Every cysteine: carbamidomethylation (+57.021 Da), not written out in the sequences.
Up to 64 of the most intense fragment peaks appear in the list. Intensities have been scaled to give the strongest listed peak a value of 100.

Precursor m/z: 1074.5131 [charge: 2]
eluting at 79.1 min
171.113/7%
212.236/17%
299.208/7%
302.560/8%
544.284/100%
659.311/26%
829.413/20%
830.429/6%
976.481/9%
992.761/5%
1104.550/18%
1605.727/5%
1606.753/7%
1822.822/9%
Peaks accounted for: y5 = 544.284 | y6 +D = 659.311 | y8 +AV = 829.413 | y9 +F = 976.481 | y10 +Q = 1104.550 | y15 = 1605.727 | b2 +AV = 171.113
Proposed sequence: AVGVDTGGCNIQFAVDPTNGR
How sure: very likely
Modifications: only the fixed ones; Formula: C89H142N28O32S; Precursor mass error: +2.4 ppm; Share of listed intensity explained: 76%; Bond coverage: 7 of 20; Protein match: Carbamoyl phosphate synthase large chain (carB, A0AAJ5VEA5); Measured neutral mass: 2147.012 Da

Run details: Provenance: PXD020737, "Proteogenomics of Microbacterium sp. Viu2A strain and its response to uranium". Organism: Microbacterium sp. Experimental condition: strain: Viu2A. The proteins underwent trypsin digestion. Note that the instrument was Q Exactive HF.